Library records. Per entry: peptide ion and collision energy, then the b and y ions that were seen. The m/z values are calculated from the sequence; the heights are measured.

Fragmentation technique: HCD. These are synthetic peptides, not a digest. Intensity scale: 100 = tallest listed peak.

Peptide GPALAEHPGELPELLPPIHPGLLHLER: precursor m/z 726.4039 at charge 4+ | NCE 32
(155.081,10) b2
(175.119,3) y1
(226.119,11) b3
(339.203,2) b4
(460.270,8) y12^3
(467.777,6) y8^2
(480.233,2) b10^2
(536.307,5) y9^2
(554.305,2) y4
(585.301,2) b12^2
(611.024,4) y16^3
(641.375,8) y11^2
(649.822,6) b13^2
(667.389,1) y5
(676.341,6) b7
(689.901,100) y12^2
(706.364,4) b14^2
(746.443,6) y13^2
(802.985,2) y14^2
(829.457,1) b24^3
(837.494,2) y7
(855.471,2) y23^3
(867.507,2) y15^2
(916.033,6) y16^2
(934.547,23) y8
(959.458,7) b10
(1071.606,4) y9
(1072.542,15) b11
(1114.134,2) y20^2
(1184.690,1) y10
(1281.743,4) y11
(1298.638,4) b13
(1378.795,6) y12
(1411.722,2) b14

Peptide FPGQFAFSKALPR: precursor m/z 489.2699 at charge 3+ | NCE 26
(245.128,12) b2
(272.172,6) y2
(292.698,3) y5^2
(336.214,6) y6^2
(385.256,6) y3
(409.748,3) y7^2
(430.208,3) b4
(445.266,6) y8^2
(456.293,25) y4
(518.801,16) y9^2
(582.830,9) y10^2
(584.388,6) y5
(611.341,100) y11^2
(648.314,6) b6
(659.867,81) y12^2
(671.420,9) y6
(818.488,6) y7
(889.525,3) y8

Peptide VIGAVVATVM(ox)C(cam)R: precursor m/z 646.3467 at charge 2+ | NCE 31
(175.119,15) y1
(213.160,32) b2
(270.181,52) b3
(335.150,4) y2
(341.218,64) b4
(377.173,2) y6^2
(440.287,33) b5
(482.185,8) y3
(511.760,6) y9^2
(539.355,6) b6
(581.253,26) y4
(682.301,43) y5
(753.338,89) y6
(852.407,100) y7
(951.475,42) y8
(1022.512,10) y9
(1079.534,81) y10

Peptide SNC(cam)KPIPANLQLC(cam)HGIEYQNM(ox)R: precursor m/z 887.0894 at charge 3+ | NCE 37
(175.119,25) y1
(202.082,100) b2
(322.154,4) y2
(362.113,75) b3
(364.163,10) y5^2
(436.197,8) y3
(490.208,8) b4
(491.742,4) b9^2
(548.284,4) b10^2
(564.256,10) y4
(582.267,10) y9^2
(587.261,19) b5
(662.282,4) y10^2
(700.345,26) b6
(718.824,3) y11^2
(727.319,17) y5
(782.853,3) y12^2
(797.397,6) b7
(839.395,7) y13^2
(856.362,21) y6
(868.435,6) b8
(896.417,8) y14^2
(931.935,4) y15^2
(969.446,8) y7
(980.462,38) y16^2
(982.477,11) b9
(1026.467,32) y8
(1037.004,3) y17^2
(1085.530,7) y18^2
(1095.562,6) b10
(1163.526,18) y9
(1169.557,1) b20^2
(1323.557,12) y10
(1436.641,8) y11
(1564.699,6) y12
(1862.864,1) y15

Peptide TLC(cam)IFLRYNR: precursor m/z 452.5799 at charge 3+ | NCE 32
(175.119,9) y1
(215.139,5) b2
(361.209,1) y5^2
(434.743,10) y6^2
(452.225,6) y3
(452.757,9) b7^2
(491.285,20) y7^2
(571.300,100) y8^2
(591.310,4) b9^2
(627.842,18) y9^2

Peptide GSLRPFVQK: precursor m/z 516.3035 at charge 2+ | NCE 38
(145.061,3) b2
(147.113,34) y1
(256.153,6) b5^2
(258.145,51) b3
(275.171,9) y2
(329.687,8) b6^2
(374.240,5) y3
(379.221,6) b7^2
(414.246,46) b4
(511.299,5) b5
(618.361,8) y5
(658.367,100) b6
(757.436,85) b7
(774.462,20) y6
(885.494,25) b8